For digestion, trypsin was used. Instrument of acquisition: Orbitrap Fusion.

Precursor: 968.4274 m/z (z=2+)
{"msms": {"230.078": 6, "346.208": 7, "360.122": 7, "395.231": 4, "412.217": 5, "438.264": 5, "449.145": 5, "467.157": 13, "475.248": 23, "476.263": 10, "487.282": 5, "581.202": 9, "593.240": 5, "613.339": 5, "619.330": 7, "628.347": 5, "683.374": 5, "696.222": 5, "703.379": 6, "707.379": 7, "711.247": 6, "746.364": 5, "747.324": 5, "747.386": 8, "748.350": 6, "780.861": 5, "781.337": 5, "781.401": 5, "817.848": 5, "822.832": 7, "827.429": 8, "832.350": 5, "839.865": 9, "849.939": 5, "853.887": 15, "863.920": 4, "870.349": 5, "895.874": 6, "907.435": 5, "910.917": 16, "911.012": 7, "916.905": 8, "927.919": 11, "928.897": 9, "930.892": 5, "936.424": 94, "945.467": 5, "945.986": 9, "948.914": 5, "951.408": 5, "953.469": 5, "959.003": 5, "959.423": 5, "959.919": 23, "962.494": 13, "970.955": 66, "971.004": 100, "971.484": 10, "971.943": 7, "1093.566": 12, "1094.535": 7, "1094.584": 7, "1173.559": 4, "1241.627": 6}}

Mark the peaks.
[(346.208, "y3 +AQK"), (475.248, "y4 +E"), (746.364, "y6 +RD"), (1093.566, "y9 +YAL"), (853.887, "y14(2+)"), (910.917, "y15(2+) +N"), (230.078, "b2 +DN"), (581.202, "b5 +FGM[Oxidation]"), (696.222, "b6 +D"), (360.122, "b3-NH3"), (822.832, "b14-NH3(2+)"), (936.424, "prec-CH4SO(2+)"), (959.423, "prec-H2O(2+)"), (959.919, "prec-NH3(2+)")]

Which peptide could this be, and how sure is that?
{"DNFGM[Oxidation]DFYALRDEAQK": "99%"}

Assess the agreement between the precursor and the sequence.
Against the calculated m/z of 968.4307, the error is -3.4 ppm.

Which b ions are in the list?
b2, b5 and b6.